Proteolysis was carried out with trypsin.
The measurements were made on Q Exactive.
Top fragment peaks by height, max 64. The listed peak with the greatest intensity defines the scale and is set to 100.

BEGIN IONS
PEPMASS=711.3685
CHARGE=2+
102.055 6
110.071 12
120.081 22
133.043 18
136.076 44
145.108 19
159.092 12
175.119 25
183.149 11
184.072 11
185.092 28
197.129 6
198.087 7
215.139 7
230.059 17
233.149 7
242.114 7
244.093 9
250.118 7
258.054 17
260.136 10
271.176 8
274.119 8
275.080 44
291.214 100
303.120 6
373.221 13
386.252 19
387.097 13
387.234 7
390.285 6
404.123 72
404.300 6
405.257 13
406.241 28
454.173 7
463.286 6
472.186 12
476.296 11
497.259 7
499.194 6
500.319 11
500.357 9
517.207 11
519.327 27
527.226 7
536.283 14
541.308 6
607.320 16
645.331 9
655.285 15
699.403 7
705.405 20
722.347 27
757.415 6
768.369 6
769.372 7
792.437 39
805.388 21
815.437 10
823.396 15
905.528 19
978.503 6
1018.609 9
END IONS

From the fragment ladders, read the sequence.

Neutral precursor mass: 1420.722 Da, from m/z 711.3685 at charge 2+.

We read the y series from the C-terminus, starting from water plus a proton (19.018):
y1 291.214: +272.196 = K(+144.10)
y2 406.241: +115.027 = D
y3 519.327: +113.086 = L/I
y4 705.405: +186.078 = W
y5 792.437: +87.032 = S
y6 905.528: +113.091 = L/I
y7 1018.609: +113.081 = L/I
Step from the final y ion to the whole peptide (MH+): 403.12 = a gap (residues unknown)

b ions in order from the N-terminus, measured from a proton (1.007):
b2 275.080: +274.073 = a gap that fits C(+57.02) + N (order open)
b3 404.123: +129.043 = E
b4 517.207: +113.084 = L/I

Partial sequence: <gap 274.073>ELLSWLDK(itraq4). Leu and Ile weigh the same, so both are written L.

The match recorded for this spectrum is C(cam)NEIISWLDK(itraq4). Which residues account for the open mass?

- C(cam)N: calculated 274.074, observed 274.073
Its calculated mass is 1420.714 Da, and the precursor gives 1420.722.

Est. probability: 0.90
Matched peaks:
291.21 y1
406.24 y2
519.33 y3
705.41 y4
792.44 y5
905.53 y6
1018.61 y7
275.08 b2
404.12 b3
517.21 b4
258.05 b2-NH3
387.10 b3-NH3
499.19 b4-H2O
133.04 a1
244.09 NE internal
274.12 SW internal
102.06 immonium E
159.09 immonium W
145.11 cleaved tag